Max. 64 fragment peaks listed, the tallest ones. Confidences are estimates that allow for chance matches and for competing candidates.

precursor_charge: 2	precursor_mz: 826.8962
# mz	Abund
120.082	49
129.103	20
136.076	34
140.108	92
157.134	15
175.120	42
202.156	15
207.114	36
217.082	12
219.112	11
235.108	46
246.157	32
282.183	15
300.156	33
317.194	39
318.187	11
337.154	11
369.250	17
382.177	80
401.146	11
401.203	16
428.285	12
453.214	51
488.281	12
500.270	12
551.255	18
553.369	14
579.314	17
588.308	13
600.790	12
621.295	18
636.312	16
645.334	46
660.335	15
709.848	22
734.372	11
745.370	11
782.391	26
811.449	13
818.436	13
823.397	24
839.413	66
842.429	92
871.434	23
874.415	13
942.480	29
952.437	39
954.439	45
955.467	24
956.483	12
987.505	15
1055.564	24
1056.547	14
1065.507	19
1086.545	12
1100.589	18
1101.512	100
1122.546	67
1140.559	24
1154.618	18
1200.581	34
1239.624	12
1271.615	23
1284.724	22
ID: AYFAVFDGHGGVDAAR 99%
Chemical formula: C75H105N21O22 | Monoisotopic mass: 1651.7743 Da | Share of listed intensity explained: 48% | Bond coverage: 12 of 15 | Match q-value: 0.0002 | Protein: Protein phosphatase 1F (PPM1F, P49593) | Location: 192-207 | Protein's organism: Homo sapiens | Observed mass: 1651.778 Da | Order taken from the database: A1-Y2, G11-D13
Marked peaks: 120.082: imm(F), 136.076: imm(Y), 175.120: y1, 207.114: a2, 219.112: internal FA, 235.108: b2, 246.157: y2, 317.194: y3, 382.177: b3, 453.214: b4, 551.255: y11^2, 588.308: y6, 600.790: y12^2, 636.312: y13^2, 645.334: y7, 709.848: y14^2, 782.391: y8, 839.413: y9, 954.439: y10, 1101.512: y11, 1200.581: y12, 1271.615: y13

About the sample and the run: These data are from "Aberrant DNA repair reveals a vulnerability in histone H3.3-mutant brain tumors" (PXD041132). The specimen is from Homo sapiens. Experimental condition: strain: U2OS; material: cells (histone gel bands from total extract). Enzymatic digestion was performed using trypsin. Fragmentation was carried out by HCD, with Q Exactive HF as the instrument.